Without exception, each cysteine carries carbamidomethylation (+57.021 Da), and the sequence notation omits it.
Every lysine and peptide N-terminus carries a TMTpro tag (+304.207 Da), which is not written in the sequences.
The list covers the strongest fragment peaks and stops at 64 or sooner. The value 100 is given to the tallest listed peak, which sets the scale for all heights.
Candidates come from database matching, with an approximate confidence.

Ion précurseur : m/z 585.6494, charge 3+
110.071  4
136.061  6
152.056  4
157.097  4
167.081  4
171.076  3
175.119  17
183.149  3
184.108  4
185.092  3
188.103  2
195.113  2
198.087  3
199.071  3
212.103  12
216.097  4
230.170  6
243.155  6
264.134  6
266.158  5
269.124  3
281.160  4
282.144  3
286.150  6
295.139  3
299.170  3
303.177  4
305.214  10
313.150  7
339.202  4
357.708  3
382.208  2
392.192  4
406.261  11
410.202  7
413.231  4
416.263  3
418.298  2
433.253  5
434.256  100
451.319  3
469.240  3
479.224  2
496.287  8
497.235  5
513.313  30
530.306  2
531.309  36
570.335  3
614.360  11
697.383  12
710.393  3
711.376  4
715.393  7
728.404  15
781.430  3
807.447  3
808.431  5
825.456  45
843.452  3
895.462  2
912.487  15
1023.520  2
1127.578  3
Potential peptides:
* EPPSQSPNTPLQR, 99%
Molecular formula: C69[13C]7H124N20[15N]2O25 | Theoretical neutral mass: 1753.9284 Da | Precursor mass error: -1.1 ppm | Share of listed intensity explained: 85% | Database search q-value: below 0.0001 | Species: Homo sapiens | Stretches of unproven order: none
Identified fragments:
int. PS-CO: 157.097
int. PS-H2O: 167.081
y1: 175.119
int. PN-CO: 184.108
int. PS: 185.092
int. SQ-CO: 188.103
int. PP: 195.113
int. SQ-H2O: 198.087
int. PN: 212.103
int. SQ: 216.097
int. PPS-H2O: 264.134
int. PPS: 282.144
y2-NH3: 286.150
int. PSQ-H2O: 295.139
y5-NH3²⁺: 299.170
y2: 303.177
whole tag: 305.214
int. PSQ: 313.150
int. PLQ: 339.202
a1: 406.261
int. PPSQ: 410.202
y7²⁺: 413.231
y3: 416.263
b1: 434.256
y4-NH3: 496.287
int. PPSQS: 497.235
y4: 513.313
b2: 531.309
y5: 614.360
b4-H2O: 697.383
y6-H2O: 710.393
y6-NH3: 711.376
b4: 715.393
y6: 728.404
y7-H2O: 807.447
y7-NH3: 808.431
y7: 825.456
b5: 843.452
y8-NH3: 895.462
y8: 912.487
y9-NH3: 1023.520
y10: 1127.578

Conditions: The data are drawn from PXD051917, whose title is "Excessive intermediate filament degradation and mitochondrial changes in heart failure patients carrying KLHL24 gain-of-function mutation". Organism(s): Homo sapiens. The proteins underwent trypsin digestion. Peptides were fragmented with HCD and the spectra were recorded on Orbitrap Exploris 480.